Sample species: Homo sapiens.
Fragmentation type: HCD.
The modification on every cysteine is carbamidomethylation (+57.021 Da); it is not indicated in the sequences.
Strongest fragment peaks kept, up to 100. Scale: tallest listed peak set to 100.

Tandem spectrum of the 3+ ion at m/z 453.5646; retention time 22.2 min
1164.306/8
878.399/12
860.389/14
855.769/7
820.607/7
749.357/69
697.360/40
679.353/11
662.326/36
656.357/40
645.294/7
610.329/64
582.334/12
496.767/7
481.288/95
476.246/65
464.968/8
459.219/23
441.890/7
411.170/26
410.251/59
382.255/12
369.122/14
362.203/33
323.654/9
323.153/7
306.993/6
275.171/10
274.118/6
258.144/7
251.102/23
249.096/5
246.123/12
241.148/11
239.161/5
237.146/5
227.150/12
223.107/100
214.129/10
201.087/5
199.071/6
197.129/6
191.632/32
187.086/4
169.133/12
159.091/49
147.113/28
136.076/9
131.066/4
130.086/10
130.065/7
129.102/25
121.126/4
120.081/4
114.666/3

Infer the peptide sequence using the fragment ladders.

The 3+ precursor at m/z 453.5646 corresponds to a neutral mass of 1357.672 Da.

y series read C-terminus first; origin at water plus a proton (19.018):
y1 147.113: +128.095 = K
y2 275.171: +128.058 = Q
y3 362.203: +87.032 = S
y4 476.246: +114.043 = N
y5 662.326: +186.080 = W
y6 749.357: +87.031 = S
y7 878.399: +129.042 = E
Beyond the last y ion, up to the whole peptide (MH+): 480.28 = a gap, not read here

b series, N-terminal residue first, counted from a proton (1.007):
b2 214.129: +213.122 = maybe G + R, or N + V; order not shown
b4 410.251: +196.122 = maybe P + V; order not shown
b5 481.288: +71.037 = A
b6 610.329: +129.041 = E
b7 697.360: +87.031 = S

Putting the steps together: [gap 213.122][gap 196.122]AESWNSQK. This is not a full sequence.

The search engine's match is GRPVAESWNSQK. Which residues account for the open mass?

213.122 Da is GR, whose residues add up to 213.123.
196.122 Da is PV, whose residues add up to 196.121.
Calculated mass 1357.674 Da; observed 1357.672 Da.

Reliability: very high
Identified fragments: y1 (147.113); y2 (275.171); y3 (362.203); y4 (476.246); y5 (662.326); y6 (749.357); y7 (878.399); b2 (214.129); b4 (410.251); b5 (481.288); b5++ (241.148); b6 (610.329); b7 (697.360); y1-H2O (129.102); y1-NH3 (130.086); y2-NH3 (258.144); y4-NH3 (459.219); y5-NH3 (645.294); y5-NH3++ (323.153); y7-H2O (860.389); b7-H2O (679.353); a4 (382.255); a6 (582.334); internal-PV-CO (169.133); internal-PV (197.129); internal-AE (201.087); internal-SW-CO (246.123); internal-SW (274.118); W immonium (159.091)